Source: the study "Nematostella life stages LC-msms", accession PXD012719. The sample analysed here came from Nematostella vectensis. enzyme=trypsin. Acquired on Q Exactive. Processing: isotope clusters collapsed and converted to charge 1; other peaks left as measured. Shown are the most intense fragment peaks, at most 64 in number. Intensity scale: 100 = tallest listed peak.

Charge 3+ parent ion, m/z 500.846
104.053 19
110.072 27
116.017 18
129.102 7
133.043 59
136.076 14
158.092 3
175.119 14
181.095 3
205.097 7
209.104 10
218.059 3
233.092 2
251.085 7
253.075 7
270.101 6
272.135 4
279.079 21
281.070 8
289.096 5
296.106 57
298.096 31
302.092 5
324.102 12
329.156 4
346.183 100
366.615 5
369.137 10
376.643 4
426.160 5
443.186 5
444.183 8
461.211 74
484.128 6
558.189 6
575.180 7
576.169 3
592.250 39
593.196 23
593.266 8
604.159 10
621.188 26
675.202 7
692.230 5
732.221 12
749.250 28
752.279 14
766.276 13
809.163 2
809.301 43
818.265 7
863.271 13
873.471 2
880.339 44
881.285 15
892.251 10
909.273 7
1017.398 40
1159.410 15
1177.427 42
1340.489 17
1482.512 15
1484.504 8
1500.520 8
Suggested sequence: C(cam)YC(cam)HAGC(cam)MDGNR
ID confidence: 99%
Modifications: carbamidomethylation on C1, carbamidomethylation on C3 and carbamidomethylation on C7; Calculated monoisotopic mass: 1499.5163 Da; Share of listed intensity explained: 78%; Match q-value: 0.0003; Protein match: Uncharacterized protein (NEMVEDRAFT_v1g210881, A7SE62); Position in protein: 186-197; Taxon: Nematostella vectensis; Precursor neutral mass: 1499.516 Da; Order taken from the database: G10-N11
Marked peaks:
immonium M 104.053
immonium H 110.072
a1 133.043
immonium Y 136.076
y1-17 158.092
y1 175.119
int HA 209.104
int GC(cam) 218.059
int C(cam)H-28 270.101
y2-17 272.135
int AGC(cam) 289.096
a2 296.106
int C(cam)H 298.096
b4-18^2+ 302.092
b2 324.102
y3-17 329.156
y3 346.183
y6^2+ 376.643
y4-17 444.183
y4 461.211
b3 484.128
y5 592.250
a4 593.196
b4 621.188
b5 692.230
b6 749.250
y6 752.279
y7 809.301
y8 880.339
a7 881.285
b7 909.273
y9 1017.398
y10-18 1159.410
y10 1177.427
y11 1340.489
precursor 1500.520